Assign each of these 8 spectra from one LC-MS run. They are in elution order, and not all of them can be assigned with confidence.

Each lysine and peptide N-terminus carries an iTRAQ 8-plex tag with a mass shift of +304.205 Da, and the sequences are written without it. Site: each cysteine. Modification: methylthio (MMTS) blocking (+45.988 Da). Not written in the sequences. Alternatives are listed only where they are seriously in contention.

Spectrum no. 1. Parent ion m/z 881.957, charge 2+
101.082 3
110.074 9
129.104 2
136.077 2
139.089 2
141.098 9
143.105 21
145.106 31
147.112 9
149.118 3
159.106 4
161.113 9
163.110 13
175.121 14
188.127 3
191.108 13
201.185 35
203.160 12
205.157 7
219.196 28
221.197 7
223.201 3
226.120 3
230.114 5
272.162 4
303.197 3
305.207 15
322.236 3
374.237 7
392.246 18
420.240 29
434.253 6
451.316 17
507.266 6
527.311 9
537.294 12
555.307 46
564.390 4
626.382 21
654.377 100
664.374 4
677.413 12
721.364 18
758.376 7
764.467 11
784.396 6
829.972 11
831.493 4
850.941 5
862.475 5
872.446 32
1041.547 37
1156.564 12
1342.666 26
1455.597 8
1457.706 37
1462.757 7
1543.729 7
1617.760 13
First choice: DSVDGSISSHQGIR with an M+1 precursor
Conf.: favoured
Other possibilities: nothing close
Precursor neutral mass: 1761.899 Da (M+1 peak)
Labelled peaks:
mz,ion
1457.706,b12-NH3
1041.547,y10
872.446,precursor-H2O++
420.240,b1
1342.666,y13
721.364,b4
392.246,a1
175.121,y1
1156.564,y11
110.074,immonium H
507.266,b2
784.396,y7

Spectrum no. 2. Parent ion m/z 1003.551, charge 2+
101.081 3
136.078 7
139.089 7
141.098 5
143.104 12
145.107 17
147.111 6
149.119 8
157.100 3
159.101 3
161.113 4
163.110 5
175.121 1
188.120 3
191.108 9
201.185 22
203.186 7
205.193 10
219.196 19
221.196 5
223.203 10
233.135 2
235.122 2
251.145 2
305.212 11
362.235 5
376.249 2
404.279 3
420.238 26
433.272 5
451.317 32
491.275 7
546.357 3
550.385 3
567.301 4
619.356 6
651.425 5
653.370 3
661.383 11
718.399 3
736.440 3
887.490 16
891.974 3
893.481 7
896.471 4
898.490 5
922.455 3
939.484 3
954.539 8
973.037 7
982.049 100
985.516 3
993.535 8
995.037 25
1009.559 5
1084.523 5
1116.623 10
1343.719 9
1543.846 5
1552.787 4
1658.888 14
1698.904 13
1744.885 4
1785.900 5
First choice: GALDGGLDIPHSDK with an M+3 precursor
Conf.: probable
Other possibilities: nothing close
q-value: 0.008; Precursor neutral mass: 2005.087 Da (M+3 peak)
Labelled peaks:
mz,ion
451.317,y1
887.490,y5
305.212,cleaved tag
661.383,b4
1116.623,b9
993.535,precursor-NH3++
362.235,b1
433.272,b2
1552.787,b13
653.370,y3
985.516,b8-H2O
718.399,b5
546.357,b3

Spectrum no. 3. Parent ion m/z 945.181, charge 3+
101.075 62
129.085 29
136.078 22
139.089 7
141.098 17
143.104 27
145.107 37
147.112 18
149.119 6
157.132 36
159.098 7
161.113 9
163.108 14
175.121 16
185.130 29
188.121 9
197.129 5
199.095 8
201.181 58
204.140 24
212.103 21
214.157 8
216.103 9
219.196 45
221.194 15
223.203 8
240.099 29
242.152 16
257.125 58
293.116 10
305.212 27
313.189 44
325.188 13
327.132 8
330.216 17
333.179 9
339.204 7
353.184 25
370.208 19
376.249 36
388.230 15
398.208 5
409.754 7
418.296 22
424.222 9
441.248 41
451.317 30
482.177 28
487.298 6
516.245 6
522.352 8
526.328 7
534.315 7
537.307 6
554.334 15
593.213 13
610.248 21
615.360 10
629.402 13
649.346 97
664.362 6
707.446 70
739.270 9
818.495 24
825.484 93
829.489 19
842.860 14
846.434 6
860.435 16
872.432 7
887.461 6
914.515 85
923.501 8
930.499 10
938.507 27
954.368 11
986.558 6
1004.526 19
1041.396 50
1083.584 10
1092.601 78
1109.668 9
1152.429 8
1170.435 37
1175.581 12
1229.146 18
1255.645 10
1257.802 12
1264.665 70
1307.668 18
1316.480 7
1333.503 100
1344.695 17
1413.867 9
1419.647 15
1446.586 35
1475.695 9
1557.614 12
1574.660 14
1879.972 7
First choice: GGTDPNISDEDGIKPLQVAAAR with an M+1 precursor
Conf.: favoured
Other possibilities: nothing close
Precursor neutral mass: 2832.521 Da (M+1 peak)
Labelled peaks:
mz,ion
825.484,y8
305.212,cleaved tag
1004.526,b14++
175.121,y1
388.230,y4
629.402,y9++
1257.802,y9
615.360,y6
159.098,y3++
487.298,y5
846.434,b6

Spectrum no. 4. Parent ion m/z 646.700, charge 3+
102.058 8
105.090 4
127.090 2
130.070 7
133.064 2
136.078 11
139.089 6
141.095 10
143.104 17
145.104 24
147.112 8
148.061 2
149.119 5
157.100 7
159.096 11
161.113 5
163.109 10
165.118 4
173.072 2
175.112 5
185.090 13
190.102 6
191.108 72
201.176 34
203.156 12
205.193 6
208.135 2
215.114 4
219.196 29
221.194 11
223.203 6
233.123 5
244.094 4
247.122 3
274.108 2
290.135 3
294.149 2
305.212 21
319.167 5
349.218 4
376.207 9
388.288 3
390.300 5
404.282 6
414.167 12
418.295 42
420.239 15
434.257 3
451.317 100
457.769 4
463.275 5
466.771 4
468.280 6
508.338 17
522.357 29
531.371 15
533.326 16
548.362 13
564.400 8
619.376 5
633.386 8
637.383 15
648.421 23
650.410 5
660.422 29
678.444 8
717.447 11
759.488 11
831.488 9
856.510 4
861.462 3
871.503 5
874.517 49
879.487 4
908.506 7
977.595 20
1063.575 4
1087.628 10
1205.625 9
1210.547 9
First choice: ILEVDPSNDQAK with an M+1 precursor
Conf.: uncertain
Other possibilities: IIEVDPSNDQAK with an M+1 precursor [uncertain]
The I/L forms fit the peaks equally well.
Precursor neutral mass: 1937.078 Da (M+1 peak)
Labelled peaks, assuming the first:
mz,ion
451.317,y1
874.517,b5
418.295,b1
522.357,y2
660.422,b3
305.212,cleaved tag
531.371,b2
759.488,b4
633.386,y3-NH3
650.410,y3
390.300,a1
1063.575,y7
879.487,y5
856.510,b5-H2O
861.462,y5-H2O

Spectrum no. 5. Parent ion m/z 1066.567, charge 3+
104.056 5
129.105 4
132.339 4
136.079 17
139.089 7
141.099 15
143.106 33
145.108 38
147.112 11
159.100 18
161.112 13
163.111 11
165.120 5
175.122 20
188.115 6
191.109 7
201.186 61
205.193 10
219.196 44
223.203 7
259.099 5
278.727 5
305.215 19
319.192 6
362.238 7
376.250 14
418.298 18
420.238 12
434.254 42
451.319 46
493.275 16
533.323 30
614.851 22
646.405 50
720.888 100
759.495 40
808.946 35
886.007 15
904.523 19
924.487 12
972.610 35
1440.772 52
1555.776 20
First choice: EVLIVNPSGSNQVDPDYLESEKR with an M+1 precursor
Conf.: favoured
Other possibilities: EVLIVNPSGSN[Deamidated]QVDPDYLESEKR [outside chance]
The extra dalton could be deamidation or an isotope peak.
Precursor neutral mass: 3196.679 Da (M+1 peak)
Labelled peaks, assuming the first:
mz,ion
720.888,y9++
1440.772,y9
646.405,b3
434.254,b1
759.495,b4
972.610,b6
533.323,b2
614.851,y7++
1555.776,y10
175.122,y1
305.215,cleaved tag
136.079,immonium Y

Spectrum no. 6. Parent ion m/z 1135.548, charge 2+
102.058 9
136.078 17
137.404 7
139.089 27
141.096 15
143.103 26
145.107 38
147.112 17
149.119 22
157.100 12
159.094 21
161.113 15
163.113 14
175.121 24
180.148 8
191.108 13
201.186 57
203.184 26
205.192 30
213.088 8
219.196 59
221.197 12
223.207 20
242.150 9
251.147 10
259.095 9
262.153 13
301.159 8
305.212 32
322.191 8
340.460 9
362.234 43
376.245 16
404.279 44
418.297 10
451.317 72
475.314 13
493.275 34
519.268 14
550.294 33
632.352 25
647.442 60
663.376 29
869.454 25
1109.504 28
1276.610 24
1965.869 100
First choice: GMGLSDEDETAVQ[Deamidated]LAWSR
Conf.: probable
Other possibilities: nothing close
Protein match: Dienelactone hydrolase domain-containing protein (LLUT_LOCUS29366, A0AAV1Y4R4); Position in protein: 216-233; Precursor neutral mass: 2269.081 Da
Labelled peaks:
mz,ion
362.234,b1
493.275,b2
550.294,b3
305.212,cleaved tag
663.376,b4
1109.504,b8
632.352,y5
1276.610,y11
175.121,y1
159.094,immonium W
519.268,y4
262.153,y2

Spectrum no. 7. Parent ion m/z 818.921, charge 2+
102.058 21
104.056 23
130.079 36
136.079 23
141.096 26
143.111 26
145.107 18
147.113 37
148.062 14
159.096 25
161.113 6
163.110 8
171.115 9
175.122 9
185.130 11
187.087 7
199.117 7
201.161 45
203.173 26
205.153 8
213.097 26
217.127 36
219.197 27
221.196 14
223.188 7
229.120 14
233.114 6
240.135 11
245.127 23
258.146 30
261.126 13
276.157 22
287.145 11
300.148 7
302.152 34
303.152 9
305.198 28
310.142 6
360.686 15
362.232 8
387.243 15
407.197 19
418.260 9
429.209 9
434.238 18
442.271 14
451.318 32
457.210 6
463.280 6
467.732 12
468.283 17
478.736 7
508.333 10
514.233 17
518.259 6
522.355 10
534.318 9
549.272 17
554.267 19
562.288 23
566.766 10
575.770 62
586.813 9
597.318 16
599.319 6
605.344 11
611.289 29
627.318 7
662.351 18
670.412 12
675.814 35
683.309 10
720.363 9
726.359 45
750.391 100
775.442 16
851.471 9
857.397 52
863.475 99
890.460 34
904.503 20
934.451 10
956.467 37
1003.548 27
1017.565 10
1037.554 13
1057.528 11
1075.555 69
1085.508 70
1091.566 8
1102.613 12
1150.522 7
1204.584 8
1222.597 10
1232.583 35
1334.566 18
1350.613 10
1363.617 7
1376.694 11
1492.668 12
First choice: GTATDIPDPFGIE
Conf.: secure
Other possibilities: nothing close
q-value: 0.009; Protein match: Stress up-regulated Nod 19 protein (LLUT_LOCUS25548, A0AAV1XT40); Position in protein: 147-159; Precursor neutral mass: 1635.827 Da
Labelled peaks:
mz,ion
750.391,b5
863.475,b6
1085.508,y10-H2O
1075.555,b8
562.288,y5
148.062,y1
1376.694,b11
534.318,b3
362.232,b1
457.210,int. PDPF
463.280,b2

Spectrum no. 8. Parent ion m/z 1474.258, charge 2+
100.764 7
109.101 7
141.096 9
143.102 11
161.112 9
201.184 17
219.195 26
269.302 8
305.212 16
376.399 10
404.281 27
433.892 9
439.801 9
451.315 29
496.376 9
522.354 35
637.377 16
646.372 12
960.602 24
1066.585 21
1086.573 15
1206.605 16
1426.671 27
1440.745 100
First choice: VNQMIEDYEPFEGEPLLDAK with an M+2 precursor
Conf.: probable
Other possibilities: nothing close
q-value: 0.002; Protein match: Putative translation elongation factor EF1B, gamma chain, S-crystallin (Lalb_Chr20g0123761, A0A6A4NZV4); Position in protein: 395-414; Precursor neutral mass: 2946.501 Da (M+2 peak)
Labelled peaks:
mz,ion
522.354,y2
451.315,y1
404.281,b1
1426.671,b9
960.602,y6
305.212,cleaved tag
637.377,y3
646.372,b3

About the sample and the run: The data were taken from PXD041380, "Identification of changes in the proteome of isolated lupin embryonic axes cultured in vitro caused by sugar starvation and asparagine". The study's record names Lupinus albus and Lupinus mutabilis. Sample details: material: embryonic axes; time: 96 h in vitro culture; medium: Heller medium. Protein digestion was performed with trypsin. Acquisition was done on Q Exactive.